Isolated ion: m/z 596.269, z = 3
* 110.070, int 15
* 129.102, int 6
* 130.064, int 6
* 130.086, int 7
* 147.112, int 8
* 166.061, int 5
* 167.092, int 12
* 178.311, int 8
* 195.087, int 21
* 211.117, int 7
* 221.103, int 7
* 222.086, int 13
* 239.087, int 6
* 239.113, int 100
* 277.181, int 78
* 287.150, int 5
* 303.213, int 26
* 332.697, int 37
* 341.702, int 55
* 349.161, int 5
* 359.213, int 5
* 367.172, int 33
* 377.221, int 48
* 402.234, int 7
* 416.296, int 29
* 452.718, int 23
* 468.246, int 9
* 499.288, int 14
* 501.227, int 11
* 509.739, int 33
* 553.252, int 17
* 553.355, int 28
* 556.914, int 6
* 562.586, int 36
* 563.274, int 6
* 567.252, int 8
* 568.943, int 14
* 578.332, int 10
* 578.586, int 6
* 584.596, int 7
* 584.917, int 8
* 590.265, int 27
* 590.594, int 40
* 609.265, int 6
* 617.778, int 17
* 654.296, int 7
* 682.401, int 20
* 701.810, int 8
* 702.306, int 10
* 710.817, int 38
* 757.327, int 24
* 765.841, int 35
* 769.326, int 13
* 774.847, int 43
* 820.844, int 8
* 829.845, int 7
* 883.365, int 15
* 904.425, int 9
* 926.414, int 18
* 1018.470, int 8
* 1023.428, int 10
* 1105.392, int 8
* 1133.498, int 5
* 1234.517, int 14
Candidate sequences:
1. THQWTDNC(+47.98)AEHLRK	high, 90%
PTMs: trioxidation on C8; Molecular formula: C73H111N25O26S; Calculated mass: 1785.7853 Da; Matched intensity: 80%; Cleavages seen: 13 of 13; Precursor neutral mass: 1785.785 Da
Assignments:
y1 147.11
y2 303.21
y3 416.30
y4 553.36
y4++ 277.18
y5 682.40
y5++ 341.70
y6++ 377.22
y7 904.43
y7++ 452.72
y8 1018.47
y8++ 509.74
y9 1133.50
y9++ 567.25
y10++ 617.78
y11++ 710.82
y12++ 774.85
y13+++ 562.59
b2 239.11
b3 367.17
b4 553.25
b5 654.30
b6 769.33
b7 883.37
b9 1105.39
b13++ 820.84
y1-H2O 129.10
y1-NH3 130.09
y5-H2O++ 332.70
y8-NH3++ 501.23
y10-NH3++ 609.27
y11-H2O++ 701.81
y11-NH3++ 702.31
y12-H2O++ 765.84
b2-H2O 221.10
b3-H2O 349.16
a2 211.12
parent-H2O+++ 590.27
parent-NH3+++ 590.59
imm H 110.07

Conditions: The study's record names Yarrowia lipolytica and Rhodotorula toruloides. Conditions of this sample: strain: IFO0880; material: cells; method: label-free data-dependent acquisition, Orbitrap Fusion Lumos. The peptides result from digestion with trypsin. Fragmentation: HCD.